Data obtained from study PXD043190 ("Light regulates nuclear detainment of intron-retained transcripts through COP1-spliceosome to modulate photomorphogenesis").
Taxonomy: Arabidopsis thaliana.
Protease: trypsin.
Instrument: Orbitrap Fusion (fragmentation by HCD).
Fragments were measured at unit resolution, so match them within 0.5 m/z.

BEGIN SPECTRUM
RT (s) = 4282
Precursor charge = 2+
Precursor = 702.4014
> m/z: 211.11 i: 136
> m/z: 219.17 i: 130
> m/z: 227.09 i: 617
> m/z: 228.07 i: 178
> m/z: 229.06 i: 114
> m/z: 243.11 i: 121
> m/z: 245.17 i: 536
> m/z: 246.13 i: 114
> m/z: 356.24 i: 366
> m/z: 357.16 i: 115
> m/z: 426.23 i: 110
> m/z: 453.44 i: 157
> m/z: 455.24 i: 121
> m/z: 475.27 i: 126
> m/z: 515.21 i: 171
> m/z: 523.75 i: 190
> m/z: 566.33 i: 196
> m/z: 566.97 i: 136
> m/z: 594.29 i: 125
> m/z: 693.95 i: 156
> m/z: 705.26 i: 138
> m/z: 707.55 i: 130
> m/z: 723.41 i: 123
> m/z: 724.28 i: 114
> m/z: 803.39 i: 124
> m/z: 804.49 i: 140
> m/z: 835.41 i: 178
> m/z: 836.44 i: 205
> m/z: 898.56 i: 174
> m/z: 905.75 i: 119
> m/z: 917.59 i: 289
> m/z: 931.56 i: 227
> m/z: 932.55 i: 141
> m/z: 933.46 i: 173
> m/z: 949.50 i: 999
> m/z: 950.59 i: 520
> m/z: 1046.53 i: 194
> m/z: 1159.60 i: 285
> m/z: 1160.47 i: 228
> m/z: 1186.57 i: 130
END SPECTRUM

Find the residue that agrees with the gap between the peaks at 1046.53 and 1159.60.
Subtraction gives 113.07, which matches the residue mass of leucine or isoleucine (L/I) (113.08).

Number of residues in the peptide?
Peptide length = 12 residues.

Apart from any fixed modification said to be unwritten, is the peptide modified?
No reportable modification.

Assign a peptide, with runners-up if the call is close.
LLEMGYKNPILL
How sure: confident

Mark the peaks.
245.17 y2, 455.24 y4, 917.59 y8, 227.09 b2, 356.24 b3, 835.41 b7, 949.50 b8, 475.27 b8(2+), 1046.53 b9, 523.75 b9(2+), 1159.60 b10, 931.56 b8-H2O, 357.16 b3 M+1, 932.55 b8-H2O M+1, 950.59 b8 M+1, 1160.47 b10 M+1